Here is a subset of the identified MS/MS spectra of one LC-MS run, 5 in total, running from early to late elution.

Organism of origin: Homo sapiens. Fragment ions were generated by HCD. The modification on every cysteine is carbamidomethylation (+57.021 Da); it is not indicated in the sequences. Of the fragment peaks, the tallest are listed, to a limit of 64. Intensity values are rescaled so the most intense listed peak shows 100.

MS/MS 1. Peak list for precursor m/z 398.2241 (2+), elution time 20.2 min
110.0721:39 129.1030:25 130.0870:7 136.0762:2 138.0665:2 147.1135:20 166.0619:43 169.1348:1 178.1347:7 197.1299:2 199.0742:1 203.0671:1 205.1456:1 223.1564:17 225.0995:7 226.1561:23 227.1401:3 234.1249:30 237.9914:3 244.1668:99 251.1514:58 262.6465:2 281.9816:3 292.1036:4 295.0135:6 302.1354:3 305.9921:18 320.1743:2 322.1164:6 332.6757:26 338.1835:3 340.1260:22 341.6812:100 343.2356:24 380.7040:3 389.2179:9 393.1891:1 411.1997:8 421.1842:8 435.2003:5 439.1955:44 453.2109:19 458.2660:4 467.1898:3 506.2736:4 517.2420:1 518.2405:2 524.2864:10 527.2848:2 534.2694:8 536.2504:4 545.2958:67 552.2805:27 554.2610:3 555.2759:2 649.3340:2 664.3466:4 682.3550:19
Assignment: IHSDVPK
Chance of being right: 99%
Other candidates: none in contention
PTMs: none | Backbone bonds with an ion: 6 of 6 | Protein: Protein-arginine deiminase type-1 (PADI1, Q9ULC6) | Observed mass: 794.434 Da | Residues whose order the peaks leave open: none
Peak identities:
m/z 110.0721: immonium H
m/z 129.1030: y1-H2O
m/z 130.0870: y1-NH3
m/z 147.1135: y1
m/z 169.1348: int(VP-CO)
m/z 197.1299: int(VP)
m/z 203.0671: int(SD)
m/z 223.1564: a2
m/z 225.0995: int(HS)
m/z 226.1561: y2-H2O
m/z 227.1401: y2-NH3
m/z 244.1668: y2
m/z 251.1514: b2
m/z 302.1354: int(SDV)
m/z 320.1743: b3-H2O
m/z 322.1164: int(HSD-H2O)
m/z 332.6757: y6-H2O^2+
m/z 338.1835: b3
m/z 340.1260: int(HSD)
m/z 341.6812: y6^2+
m/z 343.2356: y3
m/z 389.2179: p-H2O^2+
m/z 435.2003: b4-H2O
m/z 439.1955: int(HSDV)
m/z 453.2109: b4
m/z 458.2660: y4
m/z 524.2864: a5
m/z 527.2848: y5-H2O
m/z 534.2694: b5-H2O
m/z 545.2958: y5
m/z 552.2805: b5
m/z 649.3340: b6
m/z 664.3466: y6-H2O
m/z 682.3550: y6

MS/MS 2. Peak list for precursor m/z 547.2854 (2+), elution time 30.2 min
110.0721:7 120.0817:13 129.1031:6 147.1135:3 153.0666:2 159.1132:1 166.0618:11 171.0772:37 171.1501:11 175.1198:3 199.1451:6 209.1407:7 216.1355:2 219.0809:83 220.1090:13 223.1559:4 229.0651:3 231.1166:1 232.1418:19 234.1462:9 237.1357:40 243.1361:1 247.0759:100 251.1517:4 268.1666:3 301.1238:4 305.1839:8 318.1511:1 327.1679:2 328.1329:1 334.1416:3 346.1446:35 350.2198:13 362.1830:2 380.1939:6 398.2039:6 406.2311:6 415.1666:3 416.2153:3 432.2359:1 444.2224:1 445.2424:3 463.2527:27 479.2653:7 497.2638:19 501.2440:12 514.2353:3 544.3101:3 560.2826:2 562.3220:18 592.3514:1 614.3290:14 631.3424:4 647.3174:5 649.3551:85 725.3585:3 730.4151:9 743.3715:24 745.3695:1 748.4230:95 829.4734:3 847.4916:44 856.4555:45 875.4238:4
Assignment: DMVVSVGTASK
Chance of being right: 99%
Other candidates: none in contention
PTMs: none | Backbone bonds with an ion: 9 of 10 | Protein: Protein-arginine deiminase type-1 (PADI1, Q9ULC6) | Observed mass: 1092.556 Da | Residues whose order the peaks leave open: D1-M2
Peak identities:
m/z 129.1031: y1-H2O
m/z 147.1135: y1
m/z 171.1501: int(VV-CO)
m/z 199.1451: int(VV)
m/z 216.1355: y2-H2O
m/z 219.0809: a2
m/z 229.0651: b2-H2O
m/z 231.1166: int(MV)
m/z 234.1462: y2
m/z 247.0759: b2
m/z 305.1839: y3
m/z 318.1511: a3
m/z 328.1329: b3-H2O
m/z 346.1446: b3
m/z 406.2311: y4
m/z 445.2424: y5-H2O
m/z 463.2527: y5
m/z 514.2353: b5-H2O
m/z 544.3101: y6-H2O
m/z 562.3220: y6
m/z 631.3424: y7-H2O
m/z 649.3551: y7
m/z 730.4151: y8-H2O
m/z 748.4230: y8
m/z 829.4734: y9-H2O
m/z 847.4916: y9

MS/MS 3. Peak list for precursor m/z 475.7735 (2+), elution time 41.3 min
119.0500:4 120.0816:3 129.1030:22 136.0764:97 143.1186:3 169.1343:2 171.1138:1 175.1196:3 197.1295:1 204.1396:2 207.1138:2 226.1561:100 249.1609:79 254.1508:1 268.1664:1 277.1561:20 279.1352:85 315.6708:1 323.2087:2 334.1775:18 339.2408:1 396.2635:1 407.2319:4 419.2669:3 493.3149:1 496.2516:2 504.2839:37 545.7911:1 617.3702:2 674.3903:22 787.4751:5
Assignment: YLGIPKPY
Chance of being right: 99%
Other candidates: none in contention
PTMs: none | Backbone bonds with an ion: 6 of 7 | Protein: Protein-arginine deiminase type-1 (PADI1, Q9ULC6) | Observed mass: 949.532 Da | Residues whose order the peaks leave open: P7-Y8
Peak identities:
m/z 136.0764: immonium Y
m/z 143.1186: int(LG-CO)
m/z 171.1138: int(LG)
m/z 226.1561: int(PK)
m/z 249.1609: a2
m/z 268.1664: int(GIP)
m/z 277.1561: b2
m/z 279.1352: y2
m/z 323.2087: int(PKP)
m/z 334.1775: b3
m/z 339.2408: int(IPK)
m/z 396.2635: int(GIPK)
m/z 407.2319: y3
m/z 504.2839: y4
m/z 617.3702: y5
m/z 674.3903: y6
m/z 787.4751: y7

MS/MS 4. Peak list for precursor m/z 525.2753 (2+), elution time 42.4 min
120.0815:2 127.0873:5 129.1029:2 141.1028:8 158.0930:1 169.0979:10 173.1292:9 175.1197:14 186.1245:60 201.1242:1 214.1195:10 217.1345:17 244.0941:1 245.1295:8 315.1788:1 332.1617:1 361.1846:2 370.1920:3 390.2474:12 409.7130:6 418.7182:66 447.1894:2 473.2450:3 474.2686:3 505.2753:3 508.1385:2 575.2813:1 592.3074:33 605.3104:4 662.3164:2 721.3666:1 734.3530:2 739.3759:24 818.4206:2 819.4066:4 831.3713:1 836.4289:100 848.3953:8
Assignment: NVPFSDSKR
Chance of being right: 99%
Other candidates: none in contention
PTMs: none | Backbone bonds with an ion: 6 of 8 | Protein: Protein-arginine deiminase type-1 (PADI1, Q9ULC6) | Observed mass: 1048.536 Da | Residues whose order the peaks leave open: N1-V2, S7-K8
Peak identities:
m/z 120.0815: immonium F
m/z 158.0930: y1-NH3
m/z 175.1197: y1
m/z 186.1245: a2
m/z 214.1195: b2
m/z 217.1345: int(PF-CO)
m/z 245.1295: int(PF)
m/z 332.1617: int(PFS)
m/z 361.1846: y6-H2O^2+
m/z 370.1920: y6^2+
m/z 390.2474: y3
m/z 409.7130: y7-H2O^2+
m/z 418.7182: y7^2+
m/z 447.1894: int(PFSD)
m/z 505.2753: y4
m/z 575.2813: y5-NH3
m/z 592.3074: y5
m/z 662.3164: int(PFSDSK)
m/z 721.3666: y6-H2O
m/z 739.3759: y6
m/z 818.4206: y7-H2O
m/z 819.4066: y7-NH3
m/z 836.4289: y7

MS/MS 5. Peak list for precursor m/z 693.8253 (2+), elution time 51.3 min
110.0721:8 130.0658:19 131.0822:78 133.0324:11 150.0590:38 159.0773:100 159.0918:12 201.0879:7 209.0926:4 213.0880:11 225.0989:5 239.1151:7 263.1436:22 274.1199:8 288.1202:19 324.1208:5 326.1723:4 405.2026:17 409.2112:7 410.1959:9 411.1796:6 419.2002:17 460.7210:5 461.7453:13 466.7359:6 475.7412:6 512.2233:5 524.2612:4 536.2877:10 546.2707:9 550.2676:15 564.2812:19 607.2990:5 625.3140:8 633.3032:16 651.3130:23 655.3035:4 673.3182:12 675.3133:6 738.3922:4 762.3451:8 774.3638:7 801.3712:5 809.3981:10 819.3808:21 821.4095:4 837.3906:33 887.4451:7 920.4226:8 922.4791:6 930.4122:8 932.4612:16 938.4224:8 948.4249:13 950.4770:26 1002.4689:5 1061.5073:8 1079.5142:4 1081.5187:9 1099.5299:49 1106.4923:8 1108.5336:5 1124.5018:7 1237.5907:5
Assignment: SAEPDLTHSWLM
Chance of being right: 99%
Other candidates: none in contention
PTMs: none | Backbone bonds with an ion: 9 of 11 | Protein: Protein-arginine deiminase type-1 (PADI1, Q9ULC6) | Observed mass: 1385.636 Da | Residues whose order the peaks leave open: S1-A2, H8-S9
Peak identities:
m/z 110.0721: immonium H
m/z 131.0822: a2
m/z 150.0590: y1
m/z 159.0773: b2
m/z 159.0918: immonium W
m/z 201.0879: int(AE)
m/z 213.0880: int(PD)
m/z 225.0989: int(HS)
m/z 239.1151: int(TH)
m/z 263.1436: y2
m/z 274.1199: int(SW)
m/z 288.1202: b3
m/z 326.1723: int(PDL)
m/z 411.1796: int(HSW)
m/z 524.2612: int(HSWL)
m/z 550.2676: y9^2+
m/z 564.2812: int(PDLTH)
m/z 651.3130: int(PDLTHS)
m/z 655.3035: y5-H2O
m/z 673.3182: y5
m/z 774.3638: y6
m/z 887.4451: y7
m/z 920.4226: b9-H2O
m/z 938.4224: b9
m/z 1002.4689: y8
m/z 1081.5187: y9-H2O
m/z 1099.5299: y9
m/z 1106.4923: b10-H2O
m/z 1124.5018: b10
m/z 1237.5907: b11